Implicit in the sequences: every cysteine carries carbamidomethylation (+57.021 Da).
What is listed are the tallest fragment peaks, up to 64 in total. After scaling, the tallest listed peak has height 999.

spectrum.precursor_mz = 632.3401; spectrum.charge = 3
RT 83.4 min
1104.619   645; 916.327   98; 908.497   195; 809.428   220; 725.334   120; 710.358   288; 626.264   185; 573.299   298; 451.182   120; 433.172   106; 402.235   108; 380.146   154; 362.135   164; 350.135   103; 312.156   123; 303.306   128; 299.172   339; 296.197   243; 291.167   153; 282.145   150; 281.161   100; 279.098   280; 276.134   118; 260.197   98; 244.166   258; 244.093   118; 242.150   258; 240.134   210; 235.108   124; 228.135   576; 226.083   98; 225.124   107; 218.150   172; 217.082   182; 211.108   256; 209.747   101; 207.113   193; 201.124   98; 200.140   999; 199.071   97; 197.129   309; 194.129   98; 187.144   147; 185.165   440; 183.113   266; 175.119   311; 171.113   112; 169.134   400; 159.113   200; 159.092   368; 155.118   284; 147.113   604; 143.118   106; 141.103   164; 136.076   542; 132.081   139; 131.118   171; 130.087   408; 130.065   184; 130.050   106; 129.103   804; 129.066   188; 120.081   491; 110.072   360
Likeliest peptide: NLAYDTLPVVVHGNGPTK 0.99
Matched intensity: 49% | Measured neutral mass: 1893.998 Da | Residues the ladder does not order: N1-L2, Y4-L7, P8-V9, G13-N14, G15-T17
Peak assignments: a2 = 200.140, y1-H2O = 129.103, y11 = 1104.619, y1 = 147.113, b2 = 228.135, imm. Y = 136.076, y1-NH3 = 130.087, imm. H = 110.072, b3 = 299.172, y6 = 573.299, y7 = 710.358, b2-NH3 = 211.108, internal PVV = 296.197, y8 = 809.428, y9 = 908.497, internal YDT-H2O = 362.135, internal YDT = 380.146, b3-NH3 = 282.145, internal AYDT = 451.182, y4 = 402.235, internal AYD = 350.135, b3-H2O = 281.161

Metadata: Sample organism: Mus musculus. Sample details: strain: C57BL/6J; material: isolated lung alveolar type 2 cells; genotype: wild type (WT/CreERT). Digestion of the proteins employed trypsin. Instrument and fragmentation method: Q Exactive HF, HCD.